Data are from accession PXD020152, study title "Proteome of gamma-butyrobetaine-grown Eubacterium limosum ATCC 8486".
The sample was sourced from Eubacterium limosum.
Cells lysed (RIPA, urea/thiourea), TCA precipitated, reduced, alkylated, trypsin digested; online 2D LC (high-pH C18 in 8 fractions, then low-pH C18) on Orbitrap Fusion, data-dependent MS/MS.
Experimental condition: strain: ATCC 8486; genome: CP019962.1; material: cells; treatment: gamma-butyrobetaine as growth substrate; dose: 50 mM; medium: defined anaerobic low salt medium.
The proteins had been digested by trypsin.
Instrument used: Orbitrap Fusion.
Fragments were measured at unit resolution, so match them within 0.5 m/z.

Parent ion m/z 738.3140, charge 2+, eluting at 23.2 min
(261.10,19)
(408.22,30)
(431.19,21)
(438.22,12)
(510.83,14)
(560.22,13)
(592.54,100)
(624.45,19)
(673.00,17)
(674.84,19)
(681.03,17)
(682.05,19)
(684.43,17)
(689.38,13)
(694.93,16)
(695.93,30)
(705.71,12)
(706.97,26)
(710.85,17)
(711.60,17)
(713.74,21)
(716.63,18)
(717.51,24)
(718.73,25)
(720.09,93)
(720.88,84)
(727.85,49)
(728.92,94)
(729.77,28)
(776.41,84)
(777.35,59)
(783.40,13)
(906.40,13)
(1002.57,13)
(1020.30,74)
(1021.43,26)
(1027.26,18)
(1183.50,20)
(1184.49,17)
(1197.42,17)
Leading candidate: EYYN[+0.9840]ETDEAVNK
Estimated probability: 40%
Competing matches: n/a
Ion assignments: 592.54 (y10++), 728.92 (parent-H2O++), 776.41 (y7), 1020.30 (y9), 1021.43 (y9 iso1), 431.19 (y4), 1183.50 (y10), 261.10 (y2), 682.05 (b5-H2O), 1027.26 (b8-H2O), 1197.42 (b10-H2O), 1184.49 (y10 iso1), 510.83 (y9++), 560.22 (y5), 438.22 (b3-H2O)